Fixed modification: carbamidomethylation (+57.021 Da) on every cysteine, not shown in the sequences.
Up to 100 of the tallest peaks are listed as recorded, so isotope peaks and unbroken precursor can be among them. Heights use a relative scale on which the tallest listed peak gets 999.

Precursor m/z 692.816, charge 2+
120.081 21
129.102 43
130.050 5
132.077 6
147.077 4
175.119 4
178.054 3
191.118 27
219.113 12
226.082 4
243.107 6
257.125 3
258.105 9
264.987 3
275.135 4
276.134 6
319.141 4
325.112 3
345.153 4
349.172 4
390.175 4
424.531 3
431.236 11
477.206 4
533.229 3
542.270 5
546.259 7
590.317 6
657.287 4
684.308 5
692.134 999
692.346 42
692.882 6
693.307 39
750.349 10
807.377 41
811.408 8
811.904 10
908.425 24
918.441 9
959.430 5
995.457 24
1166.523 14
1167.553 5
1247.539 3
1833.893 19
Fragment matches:
175.119: y1
431.236: y4
546.259: y5
750.349: y7
807.377: y8
908.425: y9
995.457: y10
1166.523: y12
657.287: y13^2
219.113: b2
276.134: b3
390.175: b4
477.206: b5
191.118: a2
684.308: precursor-NH3^2
257.125: internal GQA
319.141: internal FGN
120.081: imm. F
Likeliest peptide: AFGNSTGGFDGQAR
How sure: very high
Next best: none
Modifications: none | Calculated monoisotopic mass: 1383.6167 Da | Bonds covered: 10 of 13 | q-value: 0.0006 | Peptide ends: one end was not made by the enzyme

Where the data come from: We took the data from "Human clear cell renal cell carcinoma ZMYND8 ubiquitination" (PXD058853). Sampled organism(s): Homo sapiens. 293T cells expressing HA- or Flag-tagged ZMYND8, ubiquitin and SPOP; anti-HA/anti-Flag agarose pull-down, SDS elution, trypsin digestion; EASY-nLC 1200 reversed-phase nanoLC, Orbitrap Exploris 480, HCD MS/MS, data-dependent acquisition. Recorded for this sample: strain: HEK293T; material: cell lysate immunoprecipitate; genotype: overexpression of tagged ZMYND8, ubiquitin and SPOP. Peptides were produced with trypsin as the protease. Multiply charged fragments may be listed at their singly charged m/z, since the data were charge-deconvoluted.